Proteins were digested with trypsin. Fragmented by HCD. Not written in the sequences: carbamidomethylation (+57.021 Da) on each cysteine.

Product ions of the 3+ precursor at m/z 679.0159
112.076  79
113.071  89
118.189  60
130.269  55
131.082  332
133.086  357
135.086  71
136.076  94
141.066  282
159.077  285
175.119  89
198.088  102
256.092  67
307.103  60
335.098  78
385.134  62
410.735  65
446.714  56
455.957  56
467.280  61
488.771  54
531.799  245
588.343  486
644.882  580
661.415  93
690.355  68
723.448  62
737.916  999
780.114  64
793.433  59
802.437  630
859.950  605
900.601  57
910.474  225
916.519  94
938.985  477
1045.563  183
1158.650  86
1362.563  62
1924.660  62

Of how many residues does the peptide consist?
A total of 19 residues.

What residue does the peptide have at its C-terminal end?
R, arginine.

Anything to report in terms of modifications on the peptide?
No, none to report.

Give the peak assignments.
175.12 y1, 410.74 y7^2+, 467.28 y8^2+, 531.80 y9^2+, 588.34 y10^2+, 644.88 y11^2+, 737.92 y13^2+, 802.44 y14^2+, 859.95 y15^2+, 910.47 y16^2+, 938.99 y17^2+, 159.08 b2, 690.36 y6-17, 916.52 y8-17, 1045.56 y9-17, 1158.65 y10-17, 793.43 y14-18^2+, 141.07 b2-18, 198.09 b3-18, 131.08 a2

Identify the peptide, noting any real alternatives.
GTGTDEDALIEILTTRSSR [0.99]